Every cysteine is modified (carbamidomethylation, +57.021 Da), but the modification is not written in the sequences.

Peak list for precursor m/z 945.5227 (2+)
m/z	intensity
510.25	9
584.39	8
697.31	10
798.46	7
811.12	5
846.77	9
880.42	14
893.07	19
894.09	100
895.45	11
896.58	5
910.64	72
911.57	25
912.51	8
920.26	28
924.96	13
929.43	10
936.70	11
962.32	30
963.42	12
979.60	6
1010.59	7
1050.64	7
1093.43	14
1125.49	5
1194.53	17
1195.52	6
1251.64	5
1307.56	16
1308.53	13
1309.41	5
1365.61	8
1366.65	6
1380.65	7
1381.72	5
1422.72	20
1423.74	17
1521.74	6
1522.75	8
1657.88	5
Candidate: VVAVVGGGNSAVADALYLSK (prob. 99%)
Backbone bonds with an ion: 10 of 19; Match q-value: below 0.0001; Observed mass: 1889.031 Da; Residues whose order the peaks leave open: N9-S10, A13-L16, Y17-K20
Peak annotations:
  510.25 y4
  811.12 y17++
  846.77 y18++
  880.42 y8
  936.70 parent-H2O++
  979.60 y9
  1010.59 b12
  1050.64 y10
  1251.64 y12
  1365.61 y14
  1366.65 y14 M+1
  1380.65 b16
  1381.72 b16 M+1
  1422.72 y15
  1423.74 y15 M+1
  1521.74 y16

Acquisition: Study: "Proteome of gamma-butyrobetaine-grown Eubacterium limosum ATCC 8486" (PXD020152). In terms of species, the sample is from Eubacterium limosum. The sample: strain: ATCC 8486; genome: CP019962.1; material: cells; treatment: gamma-butyrobetaine as growth substrate; dose: 50 mM; medium: defined anaerobic low salt medium. The digesting enzyme was trypsin. The measurements were made on Orbitrap Fusion. MS2 resolution: low (0.5 m/z tolerance).